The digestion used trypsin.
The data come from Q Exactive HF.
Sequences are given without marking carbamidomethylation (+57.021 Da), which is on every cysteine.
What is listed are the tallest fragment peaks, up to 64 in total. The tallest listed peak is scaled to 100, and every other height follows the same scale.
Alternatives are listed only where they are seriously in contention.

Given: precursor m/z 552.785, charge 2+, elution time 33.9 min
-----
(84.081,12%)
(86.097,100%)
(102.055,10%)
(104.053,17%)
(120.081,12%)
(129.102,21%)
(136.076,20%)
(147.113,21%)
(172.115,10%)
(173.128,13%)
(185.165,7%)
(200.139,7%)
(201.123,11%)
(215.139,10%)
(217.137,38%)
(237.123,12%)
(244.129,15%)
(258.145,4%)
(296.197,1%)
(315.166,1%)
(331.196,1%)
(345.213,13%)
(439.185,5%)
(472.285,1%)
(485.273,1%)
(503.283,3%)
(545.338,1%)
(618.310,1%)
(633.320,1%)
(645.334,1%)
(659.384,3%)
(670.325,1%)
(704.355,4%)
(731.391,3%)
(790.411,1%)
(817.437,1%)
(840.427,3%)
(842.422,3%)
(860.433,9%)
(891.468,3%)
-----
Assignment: MLELDGTPTK (prob. 99%)
Modifications: none
Monoisotopic mass: 1103.5533 Da
Matched intensity: 63%
Bond coverage: 6 of 9
Precursor neutral mass: 1103.555 Da
Stretches of unproven order: M1-L2, G6-T7, P8-T9
Annotation: Imm-K-NH3 84.081; Imm-L/I 86.097; Imm-E 102.055; Imm-M 104.053; y1-H2O 129.102; y1 147.113; a2 217.137; y3 345.213; y5-H2O 485.273; y5 503.283; y6 618.310; y7 731.391; y8-H2O 842.422; y8 860.433